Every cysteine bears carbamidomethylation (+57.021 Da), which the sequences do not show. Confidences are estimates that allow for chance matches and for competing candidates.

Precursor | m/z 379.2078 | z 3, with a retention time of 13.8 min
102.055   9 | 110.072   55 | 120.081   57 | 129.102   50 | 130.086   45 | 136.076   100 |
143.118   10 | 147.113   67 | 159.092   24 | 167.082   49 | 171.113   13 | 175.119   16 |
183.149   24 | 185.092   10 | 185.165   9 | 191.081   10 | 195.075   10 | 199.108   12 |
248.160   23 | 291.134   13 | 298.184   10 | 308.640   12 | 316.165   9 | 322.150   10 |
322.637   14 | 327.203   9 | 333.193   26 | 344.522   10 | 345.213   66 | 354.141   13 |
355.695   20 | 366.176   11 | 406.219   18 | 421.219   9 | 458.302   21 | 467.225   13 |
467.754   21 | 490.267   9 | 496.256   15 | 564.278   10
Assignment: NPITDHLPTK - 99%
PTMs: none
Theoretical neutral mass: 1134.6033 Da
Intensity explained: 47%
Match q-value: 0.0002
Taxon: Saccharomyces cerevisiae
Precursor neutral mass: 1134.602 Da
Residues whose order the peaks leave open: N1-I3
Peak assignments: 110.072 = imm(H); 129.102 = y1-H2O; 130.086 = y1-NH3; 147.113 = y1; 195.075 = b2-NH3; 248.160 = y2; 298.184 = y5++; 327.203 = y3-H2O; 345.213 = y3; 354.141 = int(TDH); 355.695 = y6++; 366.176 = int(DHL); 406.219 = y7++; 458.302 = y4; 467.225 = int(ITDH); 564.278 = int(PITDH)

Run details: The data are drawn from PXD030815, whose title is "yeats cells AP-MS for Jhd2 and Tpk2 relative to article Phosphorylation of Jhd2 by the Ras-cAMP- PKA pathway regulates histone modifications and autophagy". The origin of the sample is Saccharomyces cerevisiae. Conditions of this sample: material: affinity-purified protein complexes from cell lysate; medium: YPD rich medium; time: grown to OD600 1.0; extract: anti-FLAG or IgG bead affinity purification, on-bead trypsin digest. Digestion enzyme: trypsin. For these measurements the instrument was Q Exactive HF and fragmentation was done by HCD.